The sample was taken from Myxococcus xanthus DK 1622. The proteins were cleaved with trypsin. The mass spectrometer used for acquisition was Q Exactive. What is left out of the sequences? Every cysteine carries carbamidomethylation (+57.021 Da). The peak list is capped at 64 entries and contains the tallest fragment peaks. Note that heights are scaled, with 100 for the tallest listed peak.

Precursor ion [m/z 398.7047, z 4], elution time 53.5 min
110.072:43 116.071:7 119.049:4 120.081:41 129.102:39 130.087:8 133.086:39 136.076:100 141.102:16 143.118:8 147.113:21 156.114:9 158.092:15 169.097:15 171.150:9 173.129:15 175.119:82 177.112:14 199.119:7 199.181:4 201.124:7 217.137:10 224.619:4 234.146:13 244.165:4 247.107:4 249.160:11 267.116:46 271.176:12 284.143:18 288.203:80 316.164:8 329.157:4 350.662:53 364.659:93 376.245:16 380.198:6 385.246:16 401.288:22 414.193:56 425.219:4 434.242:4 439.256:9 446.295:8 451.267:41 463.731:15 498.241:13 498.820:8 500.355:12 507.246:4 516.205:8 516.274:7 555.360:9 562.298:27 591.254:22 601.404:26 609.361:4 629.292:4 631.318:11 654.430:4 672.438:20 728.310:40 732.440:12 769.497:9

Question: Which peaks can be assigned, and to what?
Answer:
175.119 y1 +R
288.203 y2 +L
451.267 y3 +Y
329.157 b3 +GRD
591.254 b5 +FD
728.310 b6 +H
364.659 b6^2
414.193 b7^2 +V
463.731 b8^2 +V
507.246 b9^2 +S
158.092 y1-17
271.176 y2-17
434.242 y3-17
562.298 y4-17
498.241 b9-18^2
110.072 immonium H
120.081 immonium F
136.076 immonium Y

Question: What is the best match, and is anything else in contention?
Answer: GRDFDHVVSQYLR (confidence 0.99)